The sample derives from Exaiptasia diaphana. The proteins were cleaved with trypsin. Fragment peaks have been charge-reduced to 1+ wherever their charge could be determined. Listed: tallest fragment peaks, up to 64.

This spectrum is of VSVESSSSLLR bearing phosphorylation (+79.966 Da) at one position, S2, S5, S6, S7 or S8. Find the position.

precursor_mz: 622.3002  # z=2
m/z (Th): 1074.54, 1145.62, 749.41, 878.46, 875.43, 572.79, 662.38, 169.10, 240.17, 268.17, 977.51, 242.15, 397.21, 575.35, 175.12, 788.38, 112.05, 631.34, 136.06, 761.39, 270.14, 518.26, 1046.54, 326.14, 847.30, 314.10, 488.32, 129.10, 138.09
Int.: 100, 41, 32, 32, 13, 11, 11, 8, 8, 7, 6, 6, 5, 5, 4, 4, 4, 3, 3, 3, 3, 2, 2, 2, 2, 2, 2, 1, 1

The modification sits at S2, so the peptide is VS(ph)VESSSSLLR. Supporting ion data: y7+ at 749.41, y8+ at 878.46 and y9+ at 977.51. Fit: S2, not S5. Take y6+ at 662.38, y7+ at 749.41 and y8+ at 878.46: this evidence fits S2 and not S6. The observation of y6+ at 662.38, y7+ at 749.41 and y8+ at 878.46 is consistent with S2 and inconsistent with S7.

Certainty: 99%
Marked peaks:
y1+	175.12
y4+	488.32
y5+	575.35
y6+	662.38
y7+	749.41
y8+	878.46
y9+	977.51
y10-H3PO4+	1046.54
b2-H3PO4+	169.10
b3-H3PO4+	268.17
b4-H3PO4+	397.21